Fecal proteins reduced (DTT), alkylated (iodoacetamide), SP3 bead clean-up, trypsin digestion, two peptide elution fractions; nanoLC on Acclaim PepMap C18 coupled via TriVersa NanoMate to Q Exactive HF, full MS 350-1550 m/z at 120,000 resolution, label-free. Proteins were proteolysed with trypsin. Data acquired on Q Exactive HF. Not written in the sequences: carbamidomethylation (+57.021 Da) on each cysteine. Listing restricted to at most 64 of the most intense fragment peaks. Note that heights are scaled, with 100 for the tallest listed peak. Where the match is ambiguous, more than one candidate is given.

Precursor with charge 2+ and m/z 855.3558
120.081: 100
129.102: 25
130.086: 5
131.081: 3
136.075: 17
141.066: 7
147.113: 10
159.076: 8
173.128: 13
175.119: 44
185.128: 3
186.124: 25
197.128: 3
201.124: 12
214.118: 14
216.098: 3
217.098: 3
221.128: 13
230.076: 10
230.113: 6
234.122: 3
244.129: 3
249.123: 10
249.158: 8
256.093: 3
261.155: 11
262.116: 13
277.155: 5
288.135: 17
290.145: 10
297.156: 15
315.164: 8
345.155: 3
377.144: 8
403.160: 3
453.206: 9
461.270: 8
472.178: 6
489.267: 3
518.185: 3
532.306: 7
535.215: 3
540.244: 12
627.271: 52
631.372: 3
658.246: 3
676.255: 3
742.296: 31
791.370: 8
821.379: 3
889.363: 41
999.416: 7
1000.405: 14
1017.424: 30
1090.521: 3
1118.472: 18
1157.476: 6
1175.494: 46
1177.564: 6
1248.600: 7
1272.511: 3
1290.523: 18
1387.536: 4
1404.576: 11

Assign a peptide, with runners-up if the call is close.
1) GTFNDGTQFDSSYDR - high

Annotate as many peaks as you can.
{"y1+": 175.119, "y2+": 290.145, "y3+": 453.206, "y4+": 540.244, "y5+": 627.271, "y6+": 742.296, "y7+": 889.363, "y8+": 1017.424, "y9+": 1118.472, "y10+": 1175.494, "y11+": 1290.523, "y12+": 1404.576, "b2+": 159.076, "b5+": 535.215, "y8-H2O+": 999.416, "y8-NH3+": 1000.405, "y10-H2O+": 1157.476, "y11-H2O+": 1272.511, "y12-NH3+": 1387.536, "b2-H2O+": 141.066, "b3-H2O+": 288.135, "b4-NH3+": 403.160, "b5-NH3+": 518.185, "b7-NH3+": 676.255, "a2+": 131.081, "int(TF-CO)": 221.128, "int(ND)": 230.076, "int(TQ)": 230.113, "int(FN-CO)": 234.122, "int(TF)": 249.123, "int(FN)": 262.116, "int(FND)": 377.144, "imm. F": 120.081, "imm. Y": 136.075}